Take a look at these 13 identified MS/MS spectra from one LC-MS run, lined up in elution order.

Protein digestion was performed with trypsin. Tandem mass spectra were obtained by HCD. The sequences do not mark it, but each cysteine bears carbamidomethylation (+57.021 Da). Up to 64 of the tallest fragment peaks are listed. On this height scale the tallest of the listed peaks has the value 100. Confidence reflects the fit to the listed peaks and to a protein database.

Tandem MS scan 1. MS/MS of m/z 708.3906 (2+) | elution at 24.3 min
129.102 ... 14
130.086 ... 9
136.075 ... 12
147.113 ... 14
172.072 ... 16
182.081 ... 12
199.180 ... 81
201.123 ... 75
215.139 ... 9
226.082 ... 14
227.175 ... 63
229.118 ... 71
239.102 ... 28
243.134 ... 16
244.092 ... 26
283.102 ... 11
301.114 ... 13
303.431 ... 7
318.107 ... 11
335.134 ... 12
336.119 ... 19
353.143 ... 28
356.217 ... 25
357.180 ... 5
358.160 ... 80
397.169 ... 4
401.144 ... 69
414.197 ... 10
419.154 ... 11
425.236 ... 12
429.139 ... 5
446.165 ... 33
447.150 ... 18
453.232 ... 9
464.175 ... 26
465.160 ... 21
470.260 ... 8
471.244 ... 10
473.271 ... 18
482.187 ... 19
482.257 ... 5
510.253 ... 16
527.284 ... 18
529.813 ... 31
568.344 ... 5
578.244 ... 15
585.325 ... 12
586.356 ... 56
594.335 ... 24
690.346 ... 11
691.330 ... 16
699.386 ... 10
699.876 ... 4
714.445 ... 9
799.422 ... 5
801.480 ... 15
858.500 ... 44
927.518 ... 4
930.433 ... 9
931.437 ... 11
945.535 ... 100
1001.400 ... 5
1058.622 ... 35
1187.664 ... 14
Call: DLELSGSKPGATLK
Confidence: secure, 99%
Also possible: none
What each peak is:
ion	m/z
y1-H2O+	129.102
y1-NH3+	130.086
y1+	147.113
a2+	201.123
int. TL	215.139
b2+	229.118
int. LE	243.134
int. LEL	356.217
b3+	358.160
b4-H2O+	453.232
b4+	471.244
y10++	473.271
y11++	529.813
y6-H2O+	568.344
y12-H2O++	585.325
y6+	586.356
y12++	594.335
precursor-H2O++	699.386
precursor-NH3++	699.876
y7+	714.445
y8+	801.480
y9+	858.500
y10-H2O+	927.518
y10+	945.535
y11+	1058.622
y12+	1187.664

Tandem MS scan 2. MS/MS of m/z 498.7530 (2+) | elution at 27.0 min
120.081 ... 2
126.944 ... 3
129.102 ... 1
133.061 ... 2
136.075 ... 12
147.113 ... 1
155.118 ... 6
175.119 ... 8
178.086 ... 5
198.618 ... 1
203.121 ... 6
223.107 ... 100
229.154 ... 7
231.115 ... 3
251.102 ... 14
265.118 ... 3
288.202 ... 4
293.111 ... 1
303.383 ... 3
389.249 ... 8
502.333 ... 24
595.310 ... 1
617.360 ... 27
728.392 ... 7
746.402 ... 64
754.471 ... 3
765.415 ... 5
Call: SYEDLTIR
Confidence: secure, 99%
Also possible: none
What each peak is:
ion	m/z
immonium Y	136.075
y1+	175.119
a2+	223.107
b2+	251.102
int. YE-CO	265.118
y2+	288.202
int. YE	293.111
y3+	389.249
y4+	502.333
y5+	617.360
y6-H2O+	728.392
y6+	746.402

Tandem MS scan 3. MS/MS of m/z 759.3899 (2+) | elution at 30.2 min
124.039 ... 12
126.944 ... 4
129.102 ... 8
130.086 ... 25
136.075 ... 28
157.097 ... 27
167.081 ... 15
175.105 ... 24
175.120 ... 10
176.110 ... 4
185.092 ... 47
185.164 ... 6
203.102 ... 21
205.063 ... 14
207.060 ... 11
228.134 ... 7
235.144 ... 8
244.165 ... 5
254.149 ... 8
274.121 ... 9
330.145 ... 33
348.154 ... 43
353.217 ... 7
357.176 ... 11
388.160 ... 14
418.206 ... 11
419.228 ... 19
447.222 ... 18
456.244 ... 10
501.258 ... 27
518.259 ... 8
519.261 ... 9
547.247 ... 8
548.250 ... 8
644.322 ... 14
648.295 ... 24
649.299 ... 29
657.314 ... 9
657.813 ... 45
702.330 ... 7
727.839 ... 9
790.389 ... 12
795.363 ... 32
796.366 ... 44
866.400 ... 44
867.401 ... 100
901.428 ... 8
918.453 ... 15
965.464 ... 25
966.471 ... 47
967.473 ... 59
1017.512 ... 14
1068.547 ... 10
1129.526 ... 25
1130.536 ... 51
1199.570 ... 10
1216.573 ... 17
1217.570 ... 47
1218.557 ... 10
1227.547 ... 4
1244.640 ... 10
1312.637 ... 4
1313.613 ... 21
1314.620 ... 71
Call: ICNLVQSGIEEGAK
Confidence: probable, 90%
Also possible: none
What each peak is:
ion	m/z
y1-H2O+	129.102
y1-NH3+	130.086
b2+	274.121
b3+	388.160
y8+	790.389
y9-NH3+	901.428
y9+	918.453
y10+	1017.512
y12+	1244.640

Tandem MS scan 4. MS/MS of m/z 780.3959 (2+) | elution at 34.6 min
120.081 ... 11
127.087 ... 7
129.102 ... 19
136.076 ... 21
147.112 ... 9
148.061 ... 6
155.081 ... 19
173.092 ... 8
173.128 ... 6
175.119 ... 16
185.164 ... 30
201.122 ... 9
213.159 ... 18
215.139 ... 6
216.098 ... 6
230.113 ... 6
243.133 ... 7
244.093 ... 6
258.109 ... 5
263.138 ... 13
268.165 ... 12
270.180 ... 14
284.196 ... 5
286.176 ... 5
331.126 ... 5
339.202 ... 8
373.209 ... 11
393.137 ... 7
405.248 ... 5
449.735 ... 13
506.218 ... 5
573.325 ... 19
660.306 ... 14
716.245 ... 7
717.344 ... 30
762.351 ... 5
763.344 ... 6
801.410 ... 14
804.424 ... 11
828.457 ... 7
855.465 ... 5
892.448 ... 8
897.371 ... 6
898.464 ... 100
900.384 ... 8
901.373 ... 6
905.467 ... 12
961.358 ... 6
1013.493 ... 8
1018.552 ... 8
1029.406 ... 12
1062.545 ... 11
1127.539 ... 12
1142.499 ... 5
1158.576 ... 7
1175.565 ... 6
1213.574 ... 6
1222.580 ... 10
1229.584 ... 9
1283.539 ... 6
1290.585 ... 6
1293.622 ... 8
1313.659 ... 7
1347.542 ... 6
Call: VGLYNDPPSEEALR
Confidence: probable, 90%
Also possible: none
What each peak is:
ion	m/z
a2+	129.102
immonium Y	136.076
y1+	175.119
b3+	270.180
y8++	449.735
y7+	801.410
y8+	898.464
y9+	1013.493
y10+	1127.539
y11+	1290.585

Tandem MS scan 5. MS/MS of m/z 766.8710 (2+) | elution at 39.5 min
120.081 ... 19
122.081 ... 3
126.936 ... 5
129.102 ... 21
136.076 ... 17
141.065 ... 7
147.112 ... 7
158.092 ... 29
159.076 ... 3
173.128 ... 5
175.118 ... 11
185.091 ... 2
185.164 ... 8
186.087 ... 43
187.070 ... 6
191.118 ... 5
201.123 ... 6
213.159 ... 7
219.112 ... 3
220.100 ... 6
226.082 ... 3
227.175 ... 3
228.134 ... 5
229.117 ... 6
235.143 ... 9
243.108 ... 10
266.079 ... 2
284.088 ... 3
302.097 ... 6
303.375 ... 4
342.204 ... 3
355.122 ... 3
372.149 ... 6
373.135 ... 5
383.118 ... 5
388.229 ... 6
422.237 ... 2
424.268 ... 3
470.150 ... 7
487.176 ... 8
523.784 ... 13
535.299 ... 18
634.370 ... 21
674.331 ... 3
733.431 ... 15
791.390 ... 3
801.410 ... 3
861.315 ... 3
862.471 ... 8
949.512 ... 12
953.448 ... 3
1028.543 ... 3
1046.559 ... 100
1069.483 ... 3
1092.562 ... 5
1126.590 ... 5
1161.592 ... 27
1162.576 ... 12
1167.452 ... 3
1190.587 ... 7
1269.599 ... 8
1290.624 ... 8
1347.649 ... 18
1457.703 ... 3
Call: NAGEDPSEVVFNVR
Confidence: secure, 99%
Also possible: none
What each peak is:
ion	m/z
immonium F	120.081
a2+	158.092
int. GE-CO	159.076
y1+	175.118
int. PS	185.091
b2+	186.087
int. GE	187.070
int. EV-CO	201.123
b3-NH3+	226.082
int. EV	229.117
b3+	243.108
int. GED-H2O	284.088
int. GED	302.097
b4-NH3+	355.122
b4+	372.149
int. AGED	373.135
y3+	388.229
b5-NH3+	470.150
b5+	487.176
y9++	523.784
y4+	535.299
y5+	634.370
y12++	674.331
y6+	733.431
y7+	862.471
y8+	949.512
y9-H2O+	1028.543
y9+	1046.559
y10+	1161.592
y11+	1290.624
y12+	1347.649

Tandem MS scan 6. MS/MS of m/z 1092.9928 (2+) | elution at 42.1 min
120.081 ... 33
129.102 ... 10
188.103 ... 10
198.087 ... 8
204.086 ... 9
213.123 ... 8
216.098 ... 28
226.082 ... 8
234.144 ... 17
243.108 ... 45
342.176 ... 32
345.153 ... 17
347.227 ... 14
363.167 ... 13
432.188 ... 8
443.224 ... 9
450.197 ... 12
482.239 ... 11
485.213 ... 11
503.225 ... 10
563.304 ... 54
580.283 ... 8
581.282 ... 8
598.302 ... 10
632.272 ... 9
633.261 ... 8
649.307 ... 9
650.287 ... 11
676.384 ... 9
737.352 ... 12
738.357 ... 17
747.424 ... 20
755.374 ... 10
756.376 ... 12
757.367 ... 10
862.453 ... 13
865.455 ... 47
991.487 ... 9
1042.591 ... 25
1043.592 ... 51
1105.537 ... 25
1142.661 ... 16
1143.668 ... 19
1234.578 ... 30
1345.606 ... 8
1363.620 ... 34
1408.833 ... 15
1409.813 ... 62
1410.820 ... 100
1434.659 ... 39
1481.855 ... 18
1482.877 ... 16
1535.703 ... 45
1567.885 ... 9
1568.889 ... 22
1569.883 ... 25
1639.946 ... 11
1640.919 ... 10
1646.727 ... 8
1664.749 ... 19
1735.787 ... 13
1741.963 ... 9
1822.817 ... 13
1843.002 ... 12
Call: NTFSAETAEENEDAISELSK
Confidence: secure, 99%
Also possible: none
What each peak is:
ion	m/z
immonium F	120.081
y1-H2O+	129.102
a2+	188.103
b2-H2O+	198.087
b2+	216.098
y2+	234.144
b3-H2O+	345.153
y3+	347.227
b3+	363.167
b4-H2O+	432.188
b4+	450.197
b5-H2O+	503.225
y5+	563.304
b6-H2O+	632.272
y6+	676.384
y7+	747.424
y8+	862.453
y9+	991.487
y10+	1105.537
y11+	1234.578
y12-H2O+	1345.606
y12+	1363.620
y13+	1434.659
y14+	1535.703
y15-H2O+	1646.727
y15+	1664.749
y16+	1735.787
y17+	1822.817

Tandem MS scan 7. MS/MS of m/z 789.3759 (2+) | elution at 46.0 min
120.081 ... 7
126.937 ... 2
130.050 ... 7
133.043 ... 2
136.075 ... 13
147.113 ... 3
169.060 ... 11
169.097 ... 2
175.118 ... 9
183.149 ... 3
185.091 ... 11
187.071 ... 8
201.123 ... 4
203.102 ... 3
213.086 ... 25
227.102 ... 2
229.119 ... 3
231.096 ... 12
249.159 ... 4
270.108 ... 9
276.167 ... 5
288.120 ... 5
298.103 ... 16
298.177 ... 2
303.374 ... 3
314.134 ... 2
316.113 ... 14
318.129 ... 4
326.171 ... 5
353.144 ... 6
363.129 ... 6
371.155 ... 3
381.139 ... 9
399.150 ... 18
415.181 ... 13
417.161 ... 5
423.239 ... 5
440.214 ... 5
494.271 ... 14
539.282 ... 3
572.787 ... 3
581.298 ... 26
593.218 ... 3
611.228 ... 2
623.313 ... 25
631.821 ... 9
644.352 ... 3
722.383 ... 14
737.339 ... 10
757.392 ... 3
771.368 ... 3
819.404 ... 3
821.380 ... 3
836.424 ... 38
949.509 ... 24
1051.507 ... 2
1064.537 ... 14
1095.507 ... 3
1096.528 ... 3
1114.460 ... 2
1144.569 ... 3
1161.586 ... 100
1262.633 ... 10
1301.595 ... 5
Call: EGETPDINVEAFTR
Confidence: secure, 99%
Also possible: none
What each peak is:
ion	m/z
immonium F	120.081
b2-H2O+	169.060
y1+	175.118
int. PD-CO	185.091
b2+	187.071
int. DI-CO	201.123
int. ET-CO	203.102
int. PD	213.086
int. DI	229.119
int. ET	231.096
y2+	276.167
a3+	288.120
b3-H2O+	298.103
int. TPD	314.134
b3+	316.113
int. PDI	326.171
b4-H2O+	399.150
b4+	417.161
int. PDIN	440.214
y4+	494.271
int. PDINV	539.282
y10-NH3++	572.787
y10++	581.298
b6-H2O+	611.228
y5+	623.313
y11++	631.821
y6+	722.383
y7-NH3+	819.404
y7+	836.424
y8+	949.509
y9+	1064.537
y10-NH3+	1144.569
y10+	1161.586
y11+	1262.633

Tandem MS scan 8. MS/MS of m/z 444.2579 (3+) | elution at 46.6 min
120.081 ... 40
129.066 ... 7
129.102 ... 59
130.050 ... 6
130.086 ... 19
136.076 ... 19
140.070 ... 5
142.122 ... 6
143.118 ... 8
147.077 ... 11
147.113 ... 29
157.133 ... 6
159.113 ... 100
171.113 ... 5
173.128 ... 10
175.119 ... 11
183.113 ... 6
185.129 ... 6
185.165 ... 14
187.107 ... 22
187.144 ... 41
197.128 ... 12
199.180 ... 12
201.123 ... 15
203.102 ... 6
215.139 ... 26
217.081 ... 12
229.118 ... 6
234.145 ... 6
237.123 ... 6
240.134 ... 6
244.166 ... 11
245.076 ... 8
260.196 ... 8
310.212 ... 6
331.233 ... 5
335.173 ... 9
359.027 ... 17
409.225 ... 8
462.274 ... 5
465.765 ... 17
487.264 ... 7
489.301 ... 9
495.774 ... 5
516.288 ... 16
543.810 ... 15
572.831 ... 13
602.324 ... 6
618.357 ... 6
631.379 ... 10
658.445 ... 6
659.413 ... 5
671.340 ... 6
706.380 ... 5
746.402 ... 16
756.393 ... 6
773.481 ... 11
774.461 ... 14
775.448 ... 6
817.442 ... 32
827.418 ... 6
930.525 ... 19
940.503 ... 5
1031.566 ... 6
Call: SVLTLADEKNIK
Confidence: secure, 99%
Also possible: none
What each peak is:
ion	m/z
y1-H2O+	129.102
y1-NH3+	130.086
y1+	147.113
a2+	159.113
b2+	187.107
y2+	260.196
y7++	409.225
y8++	465.765
y9++	516.288
y10++	572.831
y5+	631.379
y6+	746.402
y7+	817.442
y8+	930.525
b9-NH3+	940.503
y9+	1031.566

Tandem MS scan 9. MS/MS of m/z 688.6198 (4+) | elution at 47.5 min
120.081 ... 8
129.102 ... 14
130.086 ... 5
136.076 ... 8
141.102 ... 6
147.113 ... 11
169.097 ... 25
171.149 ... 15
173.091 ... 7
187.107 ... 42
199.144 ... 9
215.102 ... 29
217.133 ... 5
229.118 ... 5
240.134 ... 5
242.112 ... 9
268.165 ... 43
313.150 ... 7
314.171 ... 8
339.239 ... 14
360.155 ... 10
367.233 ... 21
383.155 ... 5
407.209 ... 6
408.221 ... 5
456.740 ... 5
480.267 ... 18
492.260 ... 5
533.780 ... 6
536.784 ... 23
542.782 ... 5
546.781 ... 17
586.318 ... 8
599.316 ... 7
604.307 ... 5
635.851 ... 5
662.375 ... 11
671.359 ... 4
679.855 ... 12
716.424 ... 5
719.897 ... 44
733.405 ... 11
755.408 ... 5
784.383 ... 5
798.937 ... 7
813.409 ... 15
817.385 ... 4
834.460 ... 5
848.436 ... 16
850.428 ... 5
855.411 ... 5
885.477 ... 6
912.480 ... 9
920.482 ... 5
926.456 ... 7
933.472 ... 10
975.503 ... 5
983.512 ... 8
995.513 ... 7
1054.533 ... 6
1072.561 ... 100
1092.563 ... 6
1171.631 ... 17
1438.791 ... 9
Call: DVVEKNQVATASAPAVVPSGDKIGEAAK
Confidence: secure, 99%
Also possible: none
What each peak is:
ion	m/z
y1-H2O+	129.102
y1-NH3+	130.086
int. AP-CO	141.102
y1+	147.113
int. AP	169.097
int. VV-CO	171.149
int. AT	173.091
a2+	187.107
int. VV	199.144
b2+	215.102
int. VE	229.118
int. APA	240.134
int. PSG	242.112
int. PAV	268.165
b3+	314.171
int. PAVV	367.233
b7++	407.209
b8++	456.740
y15+++	480.267
b9++	492.260
b10-H2O++	533.780
y11++	536.784
b10++	542.782
y12++	586.318
y13++	635.851
y14-H2O++	662.375
y14++	671.359
y7+	716.424
y15++	719.897
y16++	755.408
y17++	798.937
b7+	813.409
y18++	834.460
b8+	912.480
y20++	920.482
y10+	975.503
b9+	983.512
y11-H2O+	1054.533
y11+	1072.561
y12+	1171.631
y15+	1438.791

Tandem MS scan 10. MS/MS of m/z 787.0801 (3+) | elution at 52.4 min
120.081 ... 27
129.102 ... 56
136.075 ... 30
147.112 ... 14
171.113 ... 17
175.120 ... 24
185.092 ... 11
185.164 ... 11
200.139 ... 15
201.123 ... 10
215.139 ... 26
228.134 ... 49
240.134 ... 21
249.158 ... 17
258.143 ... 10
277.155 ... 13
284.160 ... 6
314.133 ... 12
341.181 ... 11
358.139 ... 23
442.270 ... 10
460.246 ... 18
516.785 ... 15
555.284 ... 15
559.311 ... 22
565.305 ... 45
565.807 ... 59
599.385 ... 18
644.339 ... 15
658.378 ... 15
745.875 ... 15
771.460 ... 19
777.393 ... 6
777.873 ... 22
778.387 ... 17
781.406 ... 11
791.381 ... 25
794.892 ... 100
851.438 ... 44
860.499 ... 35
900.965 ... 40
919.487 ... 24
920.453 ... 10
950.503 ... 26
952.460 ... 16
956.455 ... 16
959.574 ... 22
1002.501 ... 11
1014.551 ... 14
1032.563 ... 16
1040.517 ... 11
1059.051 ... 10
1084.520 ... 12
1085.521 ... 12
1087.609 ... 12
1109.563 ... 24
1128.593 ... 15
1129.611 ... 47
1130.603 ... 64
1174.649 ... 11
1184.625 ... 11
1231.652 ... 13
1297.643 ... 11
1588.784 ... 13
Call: TTEKVVLPTQDDIKEETIGSR
Confidence: secure, 99%
Also possible: none
What each peak is:
ion	m/z
y1+	175.120
b2-H2O+	185.092
int. IGS-H2O	240.134
int. IGS	258.143
b3-H2O+	314.133
b4+	460.246
y9++	516.785
b5+	559.311
y10-H2O++	565.305
y10-H2O++ 13C	565.807
y6-H2O+	644.339
b6+	658.378
b7+	771.460
precursor-NH3+++	781.406
y7+	791.381
y14++	794.892
y15++	851.438
y16++	900.965
y8+	919.487
y17++	950.503
y18++	1014.551
y9+	1032.563
y20++	1129.611
y14+	1588.784

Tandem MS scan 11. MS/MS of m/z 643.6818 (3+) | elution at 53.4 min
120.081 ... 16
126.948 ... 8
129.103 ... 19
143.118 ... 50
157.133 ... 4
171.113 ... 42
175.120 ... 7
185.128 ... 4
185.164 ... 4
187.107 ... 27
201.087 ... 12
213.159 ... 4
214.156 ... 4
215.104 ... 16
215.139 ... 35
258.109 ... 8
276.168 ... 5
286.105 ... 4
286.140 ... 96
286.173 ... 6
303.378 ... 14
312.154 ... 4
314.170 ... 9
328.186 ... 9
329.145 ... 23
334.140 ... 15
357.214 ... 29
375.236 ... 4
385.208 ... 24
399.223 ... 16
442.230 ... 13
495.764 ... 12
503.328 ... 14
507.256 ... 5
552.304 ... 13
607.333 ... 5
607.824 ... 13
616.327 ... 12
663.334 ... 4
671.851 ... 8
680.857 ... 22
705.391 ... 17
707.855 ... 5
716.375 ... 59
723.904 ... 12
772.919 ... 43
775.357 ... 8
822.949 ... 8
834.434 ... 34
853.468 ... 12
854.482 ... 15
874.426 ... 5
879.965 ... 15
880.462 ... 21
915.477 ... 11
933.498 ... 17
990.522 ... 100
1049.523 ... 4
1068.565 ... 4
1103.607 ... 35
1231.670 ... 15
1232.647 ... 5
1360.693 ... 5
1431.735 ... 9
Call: VADVIAEQLGVESDKVTR
Confidence: secure, 99%
Also possible: none
What each peak is:
ion	m/z
a2+	143.118
int. IA-CO	157.133
b2+	171.113
y1+	175.120
int. IA	185.128
int. VI-CO	185.164
int. DV-CO	187.107
int. AE	201.087
int. VI	213.159
int. DV	215.104
int. EQ	258.109
y2+	276.168
b3+	286.140
int. IAE	314.170
int. DVI	328.186
int. AEQ	329.145
a4+	357.214
y3+	375.236
b4+	385.208
int. ADVI	399.223
int. IAEQ	442.230
y9++	495.764
y4+	503.328
y10++	552.304
y11-H2O++	607.333
y11-NH3++	607.824
y11++	616.327
y12-H2O++	671.851
y12++	680.857
y6+	705.391
y13-NH3++	707.855
y13++	716.375
y14++	772.919
y7+	834.434
y16++	879.965
y16++ 13C	880.462
y17++	915.477
y8+	933.498
y9+	990.522
y10+	1103.607
y11+	1231.670
y12+	1360.693
y13+	1431.735

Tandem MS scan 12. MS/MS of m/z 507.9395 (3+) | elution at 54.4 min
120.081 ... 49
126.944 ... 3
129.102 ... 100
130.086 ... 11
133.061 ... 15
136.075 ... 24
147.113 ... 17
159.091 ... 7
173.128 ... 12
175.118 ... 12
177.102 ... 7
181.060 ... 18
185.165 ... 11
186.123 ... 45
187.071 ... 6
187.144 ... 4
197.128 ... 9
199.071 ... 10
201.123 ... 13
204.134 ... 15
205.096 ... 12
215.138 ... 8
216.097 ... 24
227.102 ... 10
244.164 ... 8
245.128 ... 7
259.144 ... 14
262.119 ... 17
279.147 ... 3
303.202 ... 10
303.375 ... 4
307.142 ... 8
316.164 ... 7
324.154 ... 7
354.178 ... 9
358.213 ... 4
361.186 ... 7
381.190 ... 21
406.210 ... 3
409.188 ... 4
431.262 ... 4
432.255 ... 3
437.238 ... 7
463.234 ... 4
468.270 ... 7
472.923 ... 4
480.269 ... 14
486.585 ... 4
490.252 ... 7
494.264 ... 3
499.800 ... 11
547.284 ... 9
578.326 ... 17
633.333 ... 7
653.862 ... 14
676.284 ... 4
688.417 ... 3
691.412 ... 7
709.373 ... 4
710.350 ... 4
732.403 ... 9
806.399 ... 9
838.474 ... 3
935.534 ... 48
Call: SQGEGKPFIFQVGK
Confidence: secure, 99%
Also possible: none
What each peak is:
ion	m/z
immonium F	120.081
y1-H2O+	129.102
y1-NH3+	130.086
y1+	147.113
y2-H2O+	186.123
b2-NH3+	199.071
y2+	204.134
b2+	216.097
a3+	245.128
y3+	303.202
int. PFI	358.213
y4+	431.262
y8++	468.270
y5+	578.326
y12++	653.862
y6+	691.412
y13-NH3++	709.373
int. PFIFQV	732.403
y7+	838.474
y8+	935.534

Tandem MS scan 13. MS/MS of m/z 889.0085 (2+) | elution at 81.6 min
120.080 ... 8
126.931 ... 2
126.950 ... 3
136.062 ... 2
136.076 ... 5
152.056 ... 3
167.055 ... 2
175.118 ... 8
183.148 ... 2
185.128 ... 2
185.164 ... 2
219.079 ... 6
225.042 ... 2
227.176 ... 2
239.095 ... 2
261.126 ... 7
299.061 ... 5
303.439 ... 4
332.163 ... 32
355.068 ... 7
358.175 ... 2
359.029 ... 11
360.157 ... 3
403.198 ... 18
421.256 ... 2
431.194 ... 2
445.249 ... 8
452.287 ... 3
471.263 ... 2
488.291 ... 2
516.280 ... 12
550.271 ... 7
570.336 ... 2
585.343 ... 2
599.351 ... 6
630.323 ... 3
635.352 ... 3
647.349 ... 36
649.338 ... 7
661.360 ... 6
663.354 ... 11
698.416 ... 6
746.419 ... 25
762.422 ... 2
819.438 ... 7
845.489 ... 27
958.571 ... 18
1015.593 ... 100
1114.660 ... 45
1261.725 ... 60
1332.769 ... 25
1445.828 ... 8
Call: IAM(+15.99)LAFVGLVVPEFVR
Confidence: secure, 99%
Also possible: none
What each peak is:
ion	m/z
immonium F	120.080
y1+	175.118
b2+	185.128
int. AM(+15.99)	219.079
int. M(+15.99)L	261.126
b3+	332.163
int. AM(+15.99)LA	403.198
y3+	421.256
b4+	445.249
b5-CH4SO+	452.287
a5+	488.291
b5+	516.280
b6-CH4SO+	599.351
y5-NH3+	630.323
y5+	647.349
b6+	663.354
y6+	746.419
b7+	762.422
b8+	819.438
y7+	845.489
y8+	958.571
y9+	1015.593
y10+	1114.660
y11+	1261.725
y12+	1332.769
y13+	1445.828